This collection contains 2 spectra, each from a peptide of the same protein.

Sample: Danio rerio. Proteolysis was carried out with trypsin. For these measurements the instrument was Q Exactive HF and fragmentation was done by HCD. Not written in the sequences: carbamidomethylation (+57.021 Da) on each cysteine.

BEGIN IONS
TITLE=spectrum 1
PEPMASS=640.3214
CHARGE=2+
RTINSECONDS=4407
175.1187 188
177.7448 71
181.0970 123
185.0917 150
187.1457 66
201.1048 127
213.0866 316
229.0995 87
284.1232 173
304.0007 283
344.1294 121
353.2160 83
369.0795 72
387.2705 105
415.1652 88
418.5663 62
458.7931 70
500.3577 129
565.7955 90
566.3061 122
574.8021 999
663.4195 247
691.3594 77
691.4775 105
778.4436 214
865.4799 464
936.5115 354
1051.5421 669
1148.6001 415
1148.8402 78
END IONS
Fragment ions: 175.1187 is y1 +R, 387.2705 is y3 +VL, 500.3577 is y4 +I, 663.4195 is y5 +Y, 778.4436 is y6 +D, 865.4799 is y7 +S, 936.5115 is y8 +A, 1051.5421 is y9 +D, 1148.6001 is y10 +P, 574.8021 is y10(2+), 229.0995 is b2 +MP, 344.1294 is b3 +D, 415.1652 is b4 +A, 565.7955 is y10-H2O(2+), 201.1048 is a2, 185.0917 is internal PD-CO, 213.0866 is internal PD, 284.1232 is internal PDA
Candidates:
1. MPDASDYIVLR 0.99

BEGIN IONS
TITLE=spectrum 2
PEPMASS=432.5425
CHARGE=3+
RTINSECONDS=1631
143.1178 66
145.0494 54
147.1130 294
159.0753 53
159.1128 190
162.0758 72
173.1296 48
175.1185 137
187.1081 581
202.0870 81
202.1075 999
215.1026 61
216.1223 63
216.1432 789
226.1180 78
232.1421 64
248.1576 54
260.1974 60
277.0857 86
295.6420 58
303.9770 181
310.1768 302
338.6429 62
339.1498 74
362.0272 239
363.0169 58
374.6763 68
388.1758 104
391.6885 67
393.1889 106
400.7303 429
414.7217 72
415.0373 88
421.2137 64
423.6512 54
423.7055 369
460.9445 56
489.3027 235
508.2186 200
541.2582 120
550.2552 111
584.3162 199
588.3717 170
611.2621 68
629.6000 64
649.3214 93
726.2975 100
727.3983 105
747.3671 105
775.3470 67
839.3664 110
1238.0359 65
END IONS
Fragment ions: 147.1130 is y1 +K, 310.1768 is y2 +Y, 611.2621 is y5 +EGD, 726.2975 is y6 +D, 839.3664 is y7 +L, 541.2582 is y9(2+) +NK, 215.1026 is b2 +DV, 187.1081 is a2
Candidates:
1. DVNKLDEGDYK 0.99

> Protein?
Neural cell adhesion molecule 1a isoform X1 (ncam1a, A0AB32TEP5).

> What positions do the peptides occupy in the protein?
DVNKLDEGDYK (270-280), MPDASDYIVLR (658-668).

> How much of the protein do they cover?
In residues: 22 of 993, or 2%.